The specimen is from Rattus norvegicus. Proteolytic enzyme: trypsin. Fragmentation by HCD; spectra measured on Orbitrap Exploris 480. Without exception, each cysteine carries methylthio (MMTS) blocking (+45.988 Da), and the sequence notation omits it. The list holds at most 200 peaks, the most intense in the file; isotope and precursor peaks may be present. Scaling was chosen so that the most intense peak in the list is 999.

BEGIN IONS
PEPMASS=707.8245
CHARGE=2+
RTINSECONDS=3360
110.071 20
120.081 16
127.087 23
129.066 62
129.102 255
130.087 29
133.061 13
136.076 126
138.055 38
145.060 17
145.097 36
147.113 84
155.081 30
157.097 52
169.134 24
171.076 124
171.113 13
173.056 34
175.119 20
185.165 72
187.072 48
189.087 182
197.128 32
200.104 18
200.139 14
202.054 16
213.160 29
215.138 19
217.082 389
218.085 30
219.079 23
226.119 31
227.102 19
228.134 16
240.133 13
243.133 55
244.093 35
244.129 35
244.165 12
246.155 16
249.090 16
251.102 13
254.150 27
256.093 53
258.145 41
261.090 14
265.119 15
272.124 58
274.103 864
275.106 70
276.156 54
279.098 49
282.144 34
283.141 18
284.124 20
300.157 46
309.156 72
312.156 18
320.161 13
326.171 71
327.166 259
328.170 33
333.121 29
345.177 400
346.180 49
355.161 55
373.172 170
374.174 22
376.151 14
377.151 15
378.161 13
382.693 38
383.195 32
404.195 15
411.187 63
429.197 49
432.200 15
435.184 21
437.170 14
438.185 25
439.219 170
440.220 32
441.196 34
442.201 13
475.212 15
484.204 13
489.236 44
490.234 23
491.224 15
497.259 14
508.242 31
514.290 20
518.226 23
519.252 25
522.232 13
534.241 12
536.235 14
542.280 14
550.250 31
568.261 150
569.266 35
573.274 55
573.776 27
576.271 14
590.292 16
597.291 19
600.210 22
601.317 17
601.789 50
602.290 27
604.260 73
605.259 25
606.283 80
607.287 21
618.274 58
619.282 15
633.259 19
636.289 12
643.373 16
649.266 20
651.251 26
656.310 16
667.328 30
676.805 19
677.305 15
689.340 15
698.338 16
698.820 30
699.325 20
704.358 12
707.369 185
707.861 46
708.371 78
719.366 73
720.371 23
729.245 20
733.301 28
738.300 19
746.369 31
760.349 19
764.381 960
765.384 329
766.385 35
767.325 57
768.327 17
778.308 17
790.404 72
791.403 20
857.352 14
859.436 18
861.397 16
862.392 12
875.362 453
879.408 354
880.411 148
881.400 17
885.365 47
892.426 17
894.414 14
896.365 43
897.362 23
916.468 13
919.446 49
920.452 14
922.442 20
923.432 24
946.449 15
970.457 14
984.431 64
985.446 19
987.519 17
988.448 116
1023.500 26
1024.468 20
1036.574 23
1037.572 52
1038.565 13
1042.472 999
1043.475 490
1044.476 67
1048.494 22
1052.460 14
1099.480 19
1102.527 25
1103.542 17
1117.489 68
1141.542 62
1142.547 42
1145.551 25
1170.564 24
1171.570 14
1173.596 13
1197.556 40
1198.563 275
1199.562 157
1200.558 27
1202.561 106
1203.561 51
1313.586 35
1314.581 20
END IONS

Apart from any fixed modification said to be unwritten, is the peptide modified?
Modifications to report: none.

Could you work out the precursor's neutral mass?
1413.634 Da, which is the difference m/z − 1.00728 multiplied by 2.

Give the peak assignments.
129.102: y1-H2O; 130.087: y1-NH3; 136.076: imm(Y); 145.060: int. DG-CO; 147.113: y1; 157.097: int. GV; 169.134: int. PV-CO; 173.056: int. DG; 189.087: a2; 197.128: int. PV; 217.082: b2; 218.085: b2 isotope; 251.102: int. YD-CO; 256.093: b3-H2O; 258.145: y2-H2O; 272.124: int. DGV; 274.103: b3; 275.106: b3 isotope; 276.156: y2; 279.098: int. YD; 312.156: int. DPV; 320.161: int. GVY; 326.171: int. PVE; 345.177: a4; 346.180: a4 isotope; 355.161: b4-H2O; 373.172: b4; 374.174: b4 isotope; 376.151: int. YDP; 382.693: y6++; 383.195: y6++ isotope; 435.184: int. DGVY; 439.219: y3; 440.220: y3 isotope; 441.196: int. DPVE; 442.201: int. DPVE isotope; 489.236: int. PVEY; 508.242: a5; 518.226: b5-H2O; 536.235: b5; 550.250: y4-H2O; 568.261: y4; 569.266: y4 isotope; 618.274: int. PVEYE; 619.282: int. PVEYE isotope; 667.328: y5; 698.820: precursor-H2O++; 699.325: precursor-H2O++ isotope; 746.369: y6-H2O; 764.381: y6; 765.384: y6 isotope; 766.385: y6 2nd isotope; 861.397: y7-H2O; 879.408: y7; 880.411: y7 isotope; 1024.468: y8-H2O; 1042.472: y8; 1043.475: y8 isotope; 1044.476: y8 2nd isotope; 1141.542: y9; 1142.547: y9 isotope; 1198.563: y10; 1199.562: y10 isotope; 1200.558: y10 2nd isotope; 1313.586: y11; 1314.581: y11 isotope

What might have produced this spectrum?
TDGVYDPVEYEK (prob. 0.99)

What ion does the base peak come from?
The ion observed at m/z 1042.472 is y8. It represents the last 8 residues (YDPVEYEK), charge 1+.